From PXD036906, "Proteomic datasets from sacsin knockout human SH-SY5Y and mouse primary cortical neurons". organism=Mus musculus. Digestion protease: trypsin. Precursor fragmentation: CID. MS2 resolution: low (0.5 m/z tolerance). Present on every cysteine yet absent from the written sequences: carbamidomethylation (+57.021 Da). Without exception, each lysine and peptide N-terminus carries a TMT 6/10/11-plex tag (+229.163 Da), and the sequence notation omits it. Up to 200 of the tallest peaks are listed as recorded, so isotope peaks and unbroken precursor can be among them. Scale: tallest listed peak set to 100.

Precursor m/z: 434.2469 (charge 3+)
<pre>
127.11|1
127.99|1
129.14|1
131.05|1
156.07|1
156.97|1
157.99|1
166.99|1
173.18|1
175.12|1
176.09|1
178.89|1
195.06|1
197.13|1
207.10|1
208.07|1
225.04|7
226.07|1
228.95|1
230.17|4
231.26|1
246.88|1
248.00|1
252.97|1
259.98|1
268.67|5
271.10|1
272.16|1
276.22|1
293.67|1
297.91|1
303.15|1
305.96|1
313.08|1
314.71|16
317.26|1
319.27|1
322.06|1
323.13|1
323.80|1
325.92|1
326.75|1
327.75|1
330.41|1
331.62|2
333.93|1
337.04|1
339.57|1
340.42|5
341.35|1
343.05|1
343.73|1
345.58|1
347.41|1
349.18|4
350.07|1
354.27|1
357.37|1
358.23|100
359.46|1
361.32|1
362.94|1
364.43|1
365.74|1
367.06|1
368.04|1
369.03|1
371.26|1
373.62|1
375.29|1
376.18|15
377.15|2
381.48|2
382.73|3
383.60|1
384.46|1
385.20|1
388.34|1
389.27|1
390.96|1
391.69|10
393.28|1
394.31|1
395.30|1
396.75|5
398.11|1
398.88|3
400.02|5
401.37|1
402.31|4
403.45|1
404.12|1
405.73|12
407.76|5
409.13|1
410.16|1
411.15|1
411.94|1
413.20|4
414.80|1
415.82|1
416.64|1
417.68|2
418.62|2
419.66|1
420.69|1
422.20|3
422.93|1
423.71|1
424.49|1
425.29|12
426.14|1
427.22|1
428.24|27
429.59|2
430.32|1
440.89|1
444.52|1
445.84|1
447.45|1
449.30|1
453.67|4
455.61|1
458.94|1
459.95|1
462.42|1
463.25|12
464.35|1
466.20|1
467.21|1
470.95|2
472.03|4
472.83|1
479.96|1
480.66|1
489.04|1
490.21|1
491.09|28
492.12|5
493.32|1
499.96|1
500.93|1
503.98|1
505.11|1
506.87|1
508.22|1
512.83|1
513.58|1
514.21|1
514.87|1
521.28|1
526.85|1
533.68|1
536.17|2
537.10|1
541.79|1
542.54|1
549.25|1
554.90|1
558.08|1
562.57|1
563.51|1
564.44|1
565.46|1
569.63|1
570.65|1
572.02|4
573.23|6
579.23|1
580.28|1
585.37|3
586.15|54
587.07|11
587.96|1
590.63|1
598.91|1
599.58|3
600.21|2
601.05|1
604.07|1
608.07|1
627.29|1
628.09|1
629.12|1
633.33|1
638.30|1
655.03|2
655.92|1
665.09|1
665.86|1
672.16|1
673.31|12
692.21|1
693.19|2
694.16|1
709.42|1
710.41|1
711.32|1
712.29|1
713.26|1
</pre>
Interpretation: LQDSHDK
Probability correct: 95%
Monoisotopic mass: 1299.7189 Da | Matched intensity: 57% | Backbone bonds with an ion: 4 of 6 | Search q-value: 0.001 | From protein: SWI/SNF-related matrix-associated actin-dependent regulator of chromatin subfamily D member 3 (Smarcd3, Q6P9Z1) | Species: Mus musculus | Residues the ladder does not order: L1-D3
Ion assignments: y4²⁺ (358.23); y1 (376.18); y1 M+1 (377.15); b5²⁺ (405.73); parent-H2O³⁺ (428.24); b6²⁺ (463.25); y2 (491.09); y2 M+1 (492.12); b3 (586.15); b3 M+1 (587.07); b4 (673.31)